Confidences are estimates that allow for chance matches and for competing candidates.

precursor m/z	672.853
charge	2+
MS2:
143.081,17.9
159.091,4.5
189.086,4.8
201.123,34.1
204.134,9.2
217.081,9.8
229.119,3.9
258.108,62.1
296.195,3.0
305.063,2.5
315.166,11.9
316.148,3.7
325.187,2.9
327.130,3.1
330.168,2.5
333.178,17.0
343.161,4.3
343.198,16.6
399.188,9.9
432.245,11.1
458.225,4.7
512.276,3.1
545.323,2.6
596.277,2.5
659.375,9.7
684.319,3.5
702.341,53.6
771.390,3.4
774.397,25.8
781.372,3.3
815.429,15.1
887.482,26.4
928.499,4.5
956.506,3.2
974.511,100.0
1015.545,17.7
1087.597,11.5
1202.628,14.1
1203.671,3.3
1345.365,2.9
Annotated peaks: y2 204.134; y3 333.178; y4 432.245; y5 545.323; y6 659.375; y7 774.397; y8 887.482; y9 974.511; y10 1087.597; y11 1202.628; b2 143.081; b3 258.108; b5 458.225; y3-H2O 315.166; y3-NH3 316.148; y9-H2O 956.506; internal-IS 201.123; internal-DI 229.119; internal-LDN 343.161
Peptide call: AADISLDNLVEGK
Est. probability: 0.99
Mods: none; Calculated mass: 1343.6933 Da; Explained intensity: 68%; Stretches of unproven order: G12-K13

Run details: Sample organism: Homo sapiens. The study develops a BioID proximity-labelling design for endogenous p53 in which a T2A-BirA* module is knocked into the TP53 locus and a base editor converts T2A cleavage into a p53-BirA* fusion, giving isogenic control and bait populations. Endogenous-design samples are compared with forced overexpression of p53-BirA* and parental controls by label-free quantification after doxorubicin treatment, in biological triplicate. Recorded for this sample: strain: HCT116; material: cells; treatment: doxorubicin and biotin; dose: doxorubicin 1 µM; biotin 50 µM; time: 24 h; medium: McCoy's 5A with dialyzed FBS; extract: streptavidin enrichment of biotinylated proteins. Proteins were digested with trypsin. Measured on Q Exactive. Peaks come from MaxQuant's processed lists, in which most multiply charged fragments are given as 1+.